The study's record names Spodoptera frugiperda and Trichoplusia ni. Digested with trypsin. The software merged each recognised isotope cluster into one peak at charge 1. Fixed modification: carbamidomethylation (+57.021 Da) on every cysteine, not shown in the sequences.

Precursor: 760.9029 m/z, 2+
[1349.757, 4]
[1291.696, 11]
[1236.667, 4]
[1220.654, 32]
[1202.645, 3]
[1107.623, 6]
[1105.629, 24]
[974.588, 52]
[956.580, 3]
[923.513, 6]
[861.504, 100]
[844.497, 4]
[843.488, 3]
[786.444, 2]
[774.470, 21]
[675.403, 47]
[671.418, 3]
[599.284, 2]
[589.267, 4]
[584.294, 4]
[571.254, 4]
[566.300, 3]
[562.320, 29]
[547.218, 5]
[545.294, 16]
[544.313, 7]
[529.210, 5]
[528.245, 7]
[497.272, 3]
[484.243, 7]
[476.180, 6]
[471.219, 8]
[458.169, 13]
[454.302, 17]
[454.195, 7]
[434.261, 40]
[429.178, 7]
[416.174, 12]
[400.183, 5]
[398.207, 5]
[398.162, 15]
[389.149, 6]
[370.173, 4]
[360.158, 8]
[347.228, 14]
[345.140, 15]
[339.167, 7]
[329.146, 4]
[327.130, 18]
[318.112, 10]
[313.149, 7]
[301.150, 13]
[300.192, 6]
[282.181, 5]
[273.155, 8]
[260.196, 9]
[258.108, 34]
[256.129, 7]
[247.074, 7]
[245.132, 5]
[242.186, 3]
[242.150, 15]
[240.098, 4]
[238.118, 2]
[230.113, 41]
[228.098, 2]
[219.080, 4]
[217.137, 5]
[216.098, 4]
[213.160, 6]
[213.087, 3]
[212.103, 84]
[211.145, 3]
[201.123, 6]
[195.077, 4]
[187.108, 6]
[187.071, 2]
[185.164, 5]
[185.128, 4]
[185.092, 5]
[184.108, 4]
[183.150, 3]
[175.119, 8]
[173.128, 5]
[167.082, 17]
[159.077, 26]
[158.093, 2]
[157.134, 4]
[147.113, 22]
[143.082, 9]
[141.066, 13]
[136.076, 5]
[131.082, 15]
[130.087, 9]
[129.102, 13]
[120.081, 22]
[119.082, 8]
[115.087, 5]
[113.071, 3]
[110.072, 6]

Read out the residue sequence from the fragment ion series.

With a charge of 2+, the precursor at m/z 760.9029 amounts to 1519.791 Da as a neutral molecule.

y ions read from the C-terminal end; the starting point is water plus a proton (19.018):
y1 147.113: +128.095 = K
y2 260.196: +113.083 = L/I
y3 347.228: +87.032 = S
y4 434.261: +87.033 = S
y5 562.320: +128.059 = Q
y6 675.403: +113.083 = L/I
y7 774.470: +99.067 = V
y8 861.504: +87.034 = S
y9 974.588: +113.084 = L/I
y10 1105.629: +131.041 = M
y11 1220.654: +115.025 = D
y12 1291.696: +71.042 = A
Delta mass, final y ion to intact peptide (MH+): 229.10 = perhaps Q + T (order unknown)

b series, N-terminal residue first, counted from a proton (1.007):
b2 159.077: +158.070 = perhaps A + S, or G + T (order unknown)
b3 230.113: +71.036 = A
b4 301.150: +71.037 = A
b5 416.174: +115.024 = D
b6 547.218: +131.044 = M

So far the sequence reads <gap 158.070>AADMLSVLQSSLK, with masses in place of the unread parts. Any L could be I.

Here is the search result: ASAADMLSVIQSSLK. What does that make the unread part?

158.070 Da is AS, whose residues add up to 158.069.
Its calculated mass is 1519.792 Da, and the precursor gives 1519.791.

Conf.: 0.99
Assigned peaks: int. AA-CO at 115.087, y1-H2O+ at 129.102, y1-NH3+ at 130.087, a2+ at 131.082, b2-H2O+ at 141.066, int. AA at 143.082, y1+ at 147.113, b2+ at 159.077, int. LS-CO at 173.128, int. VI-CO at 185.164, int. AD at 187.071, int. SV at 187.108, int. LS at 201.123, b3-H2O+ at 212.103, int. VI at 213.160, int. QS at 216.098, int. ML-CO at 217.137, int. DM-CO at 219.080, b3+ at 230.113, int. IQ at 242.150, y2-H2O+ at 242.186, int. ML at 245.132, int. DM at 247.074, int. AAD at 258.108, y2+ at 260.196, a4+ at 273.155, int. LSV-H2O at 282.181, int. LSV at 300.192, b4+ at 301.150, int. ADM at 318.112, int. SAAD at 345.140, y3+ at 347.228, int. DML at 360.158, int. AADM at 389.149, b5+ at 416.174, y4+ at 434.261, b6-H2O+ at 529.210, y5-H2O+ at 544.313, y5-NH3+ at 545.294, b6+ at 547.218, y5+ at 562.320, y6+ at 675.403, y7+ at 774.470, y8-H2O+ at 843.488, y8+ at 861.504, y9-H2O+ at 956.580, y9+ at 974.588, y10+ at 1105.629, y11-H2O+ at 1202.645, y11+ at 1220.654, y12+ at 1291.696